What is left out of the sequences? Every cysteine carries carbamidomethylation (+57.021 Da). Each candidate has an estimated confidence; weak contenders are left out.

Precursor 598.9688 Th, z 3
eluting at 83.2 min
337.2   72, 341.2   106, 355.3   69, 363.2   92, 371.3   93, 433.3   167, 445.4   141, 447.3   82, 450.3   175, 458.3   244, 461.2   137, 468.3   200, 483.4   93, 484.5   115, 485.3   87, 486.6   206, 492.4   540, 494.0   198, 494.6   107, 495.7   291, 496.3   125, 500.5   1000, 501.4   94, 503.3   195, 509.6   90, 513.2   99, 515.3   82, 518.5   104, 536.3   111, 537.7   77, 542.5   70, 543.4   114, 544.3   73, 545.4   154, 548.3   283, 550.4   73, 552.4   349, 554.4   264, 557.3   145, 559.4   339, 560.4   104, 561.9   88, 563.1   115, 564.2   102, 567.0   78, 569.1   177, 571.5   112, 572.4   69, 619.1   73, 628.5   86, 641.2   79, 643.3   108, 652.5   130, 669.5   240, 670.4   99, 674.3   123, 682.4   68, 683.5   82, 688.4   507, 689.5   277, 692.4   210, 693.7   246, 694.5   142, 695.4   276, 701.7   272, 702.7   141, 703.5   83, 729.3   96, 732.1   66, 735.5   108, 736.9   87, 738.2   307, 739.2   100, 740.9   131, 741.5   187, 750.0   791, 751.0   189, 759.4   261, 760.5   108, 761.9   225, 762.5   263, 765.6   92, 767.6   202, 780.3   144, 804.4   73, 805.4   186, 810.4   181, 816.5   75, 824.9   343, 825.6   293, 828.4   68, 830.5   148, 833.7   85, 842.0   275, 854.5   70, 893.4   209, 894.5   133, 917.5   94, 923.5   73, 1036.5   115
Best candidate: GADFTTVICAAETPTIK (0.99)
PTMs: only the fixed ones | Formula: C78H127N19O27S | Calculated monoisotopic mass: 1793.8870 Da | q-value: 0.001 | From protein: Hexulose-6-phosphate synthase (sgaH, Q600L4) | Protein's organism: Mesomycoplasma hyopneumoniae | Termini: one end was not made by the enzyme | Order taken from the database: G1-T5, T6-V7, P14-I16
Peak assignments: y4 at 458.3, b9(2+) at 483.4, y10(2+) at 552.4, b11(2+) at 554.4, y5 at 559.4, y5 13C at 560.4, b12(2+) at 619.1, y12(2+) at 652.5, b13(2+) at 669.5, b7-H2O at 674.3, y6 at 688.4, y6 13C at 689.5, b7 at 692.4, y7 at 759.4, y7 13C at 760.5, b8 at 805.4, b16(2+) at 824.9, y8 at 830.5, b10 at 1036.5

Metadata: The study's record names Mesomycoplasma hyopneumoniae 232 and Mycoplasma feriruminatoris. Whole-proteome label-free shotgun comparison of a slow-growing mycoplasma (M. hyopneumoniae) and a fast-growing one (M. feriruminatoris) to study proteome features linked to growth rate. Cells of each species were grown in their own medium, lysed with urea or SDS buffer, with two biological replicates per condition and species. Experimental condition: strain: 232; material: cells; medium: Hayflick medium without glucose with 0.5% sodium pyruvate; time: 48 h growth. Digest: trypsin. The fragmentation method was CID, and the measurements were made on LTQ Orbitrap Velos. Fragments were measured at unit resolution, so match them within 0.5 m/z.